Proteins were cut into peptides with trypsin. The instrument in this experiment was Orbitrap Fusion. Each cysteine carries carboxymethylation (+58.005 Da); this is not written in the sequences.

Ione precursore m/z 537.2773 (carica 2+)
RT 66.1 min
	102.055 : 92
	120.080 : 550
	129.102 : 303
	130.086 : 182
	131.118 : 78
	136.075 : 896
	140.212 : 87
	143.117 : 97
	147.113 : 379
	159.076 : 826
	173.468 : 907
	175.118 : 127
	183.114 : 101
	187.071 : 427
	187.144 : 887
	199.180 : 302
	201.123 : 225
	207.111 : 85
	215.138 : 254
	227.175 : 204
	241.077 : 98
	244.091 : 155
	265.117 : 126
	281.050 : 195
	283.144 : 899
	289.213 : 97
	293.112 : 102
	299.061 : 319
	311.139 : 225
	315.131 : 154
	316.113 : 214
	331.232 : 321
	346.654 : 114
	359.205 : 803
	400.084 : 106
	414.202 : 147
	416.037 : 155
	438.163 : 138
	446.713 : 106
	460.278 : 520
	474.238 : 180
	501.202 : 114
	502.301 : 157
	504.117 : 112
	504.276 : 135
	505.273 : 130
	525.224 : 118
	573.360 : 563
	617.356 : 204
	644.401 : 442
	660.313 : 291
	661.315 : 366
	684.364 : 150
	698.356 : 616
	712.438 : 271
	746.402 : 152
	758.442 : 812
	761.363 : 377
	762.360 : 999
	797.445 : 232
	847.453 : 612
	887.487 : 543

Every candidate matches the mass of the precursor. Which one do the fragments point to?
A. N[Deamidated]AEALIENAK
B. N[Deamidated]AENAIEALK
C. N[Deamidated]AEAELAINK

(B)

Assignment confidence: 98%
Ions assigned: imm. E 102.055, y(1)-18 129.102, y(1)-17 130.086, y(1) 147.113, a(2) 159.076, b(2) 187.071, AEN internal 315.131, b(3) 316.113, y(3) 331.232, y(4) 460.278, b(5) 501.202, y(5) 573.360, y(6) 644.401, y(7) 758.442, y(8) 887.487